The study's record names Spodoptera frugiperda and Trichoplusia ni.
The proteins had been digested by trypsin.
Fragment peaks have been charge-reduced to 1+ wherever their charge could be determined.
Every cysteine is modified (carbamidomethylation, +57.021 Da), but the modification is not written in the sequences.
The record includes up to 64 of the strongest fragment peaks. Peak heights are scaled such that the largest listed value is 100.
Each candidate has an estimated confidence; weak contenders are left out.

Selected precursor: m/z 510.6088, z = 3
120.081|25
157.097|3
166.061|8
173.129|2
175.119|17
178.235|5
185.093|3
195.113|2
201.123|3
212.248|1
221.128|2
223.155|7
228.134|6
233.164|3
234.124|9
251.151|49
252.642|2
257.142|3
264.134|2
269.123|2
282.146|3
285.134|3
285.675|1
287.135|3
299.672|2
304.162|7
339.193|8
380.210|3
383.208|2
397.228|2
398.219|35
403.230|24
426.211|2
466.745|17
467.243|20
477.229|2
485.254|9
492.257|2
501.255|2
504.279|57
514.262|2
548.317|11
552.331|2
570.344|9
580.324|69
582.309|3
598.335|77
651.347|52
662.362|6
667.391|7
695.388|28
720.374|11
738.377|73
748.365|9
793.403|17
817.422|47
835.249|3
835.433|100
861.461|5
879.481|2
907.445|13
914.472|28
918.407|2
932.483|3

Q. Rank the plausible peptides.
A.
#1 LHFLSPPSFTVER	strong

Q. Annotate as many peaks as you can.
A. 175.12 y_1, 304.16 y_2, 403.23 y_3, 504.28 y_4, 252.64 y_4(2+), 651.35 y_5, 738.38 y_6, 835.43 y_7, 932.48 y_8, 466.75 y_8(2+), 251.15 b_2, 398.22 b_3, 598.34 b_5, 299.67 b_5(2+), 695.39 b_6, 879.48 b_8, 287.14 y_2-NH3, 720.37 y_6-H2O, 817.42 y_7-H2O, 914.47 y_8-H2O, 501.26 y_9-H2O(2+), 380.21 b_3-H2O, 580.32 b_5-H2O, 339.19 b_6-H2O(2+), 861.46 b_8-H2O, 223.16 a_2, 570.34 a_5, 667.39 a_6, 157.10 SP-CO internal, 173.13 LS-CO internal, 185.09 SP internal, 195.11 PP internal, 201.12 LS internal, 257.14 HF-CO internal, 264.13 SPP-H2O internal, 282.15 SPP internal, 285.13 HF internal, 485.25 HFLS internal, 120.08 immonium F, 467.24 y_8(2+) M+1